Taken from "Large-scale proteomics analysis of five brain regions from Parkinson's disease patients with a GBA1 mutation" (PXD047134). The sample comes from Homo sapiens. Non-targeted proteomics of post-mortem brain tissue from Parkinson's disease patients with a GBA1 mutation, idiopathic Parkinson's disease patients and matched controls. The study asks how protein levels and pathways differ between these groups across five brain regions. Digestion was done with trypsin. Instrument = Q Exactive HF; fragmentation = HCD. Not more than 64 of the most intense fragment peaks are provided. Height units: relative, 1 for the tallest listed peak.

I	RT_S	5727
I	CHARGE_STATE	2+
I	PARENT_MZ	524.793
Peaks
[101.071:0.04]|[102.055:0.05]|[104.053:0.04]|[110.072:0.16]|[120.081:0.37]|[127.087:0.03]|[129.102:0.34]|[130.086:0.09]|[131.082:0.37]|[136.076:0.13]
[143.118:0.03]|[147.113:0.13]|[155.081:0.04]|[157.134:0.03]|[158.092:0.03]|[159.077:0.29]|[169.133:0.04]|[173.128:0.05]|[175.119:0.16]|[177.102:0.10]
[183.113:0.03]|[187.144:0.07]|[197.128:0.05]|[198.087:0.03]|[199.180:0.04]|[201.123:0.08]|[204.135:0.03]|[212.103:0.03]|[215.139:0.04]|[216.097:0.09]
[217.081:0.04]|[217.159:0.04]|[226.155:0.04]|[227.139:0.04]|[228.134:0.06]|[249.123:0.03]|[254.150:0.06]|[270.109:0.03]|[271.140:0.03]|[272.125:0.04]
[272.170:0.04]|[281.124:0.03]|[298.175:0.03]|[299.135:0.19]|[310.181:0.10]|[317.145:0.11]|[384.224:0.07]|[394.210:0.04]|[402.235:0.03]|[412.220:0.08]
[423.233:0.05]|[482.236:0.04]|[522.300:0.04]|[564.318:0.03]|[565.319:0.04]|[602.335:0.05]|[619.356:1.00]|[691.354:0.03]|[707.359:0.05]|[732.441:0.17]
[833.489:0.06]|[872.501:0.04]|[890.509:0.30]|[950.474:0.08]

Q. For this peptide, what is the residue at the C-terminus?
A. Arginine (R)

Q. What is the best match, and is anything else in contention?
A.
- SAGTLPVTFR, probability 99%

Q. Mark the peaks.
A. 619.36 (y_5) | 131.08 (a_2) | 120.08 (immonium F) | 890.51 (y_8) | 159.08 (b_2) | 299.14 (b_4-H2O) | 732.44 (y_6) | 175.12 (y_1) | 317.15 (b_4) | 310.18 (y_5++) | 216.10 (b_3) | 201.12 (int. VT) | 412.22 (b_5-H2O) | 187.14 (int. TL-CO) | 833.49 (y_7) | 197.13 (int. PV) | 173.13 (int. VT-CO) | 602.34 (y_5-NH3) | 423.23 (y_3) | 169.13 (int. PV-CO) | 215.14 (int. TL) | 872.50 (y_8-H2O) | 522.30 (y_4) | 183.11 (int. VT-H2O) | 198.09 (b_3-H2O) | 158.09 (y_1-NH3) | 298.18 (int. PVT) | 249.12 (int. TF)

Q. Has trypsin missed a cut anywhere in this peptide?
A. None present.

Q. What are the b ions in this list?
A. b2, b3 and b4.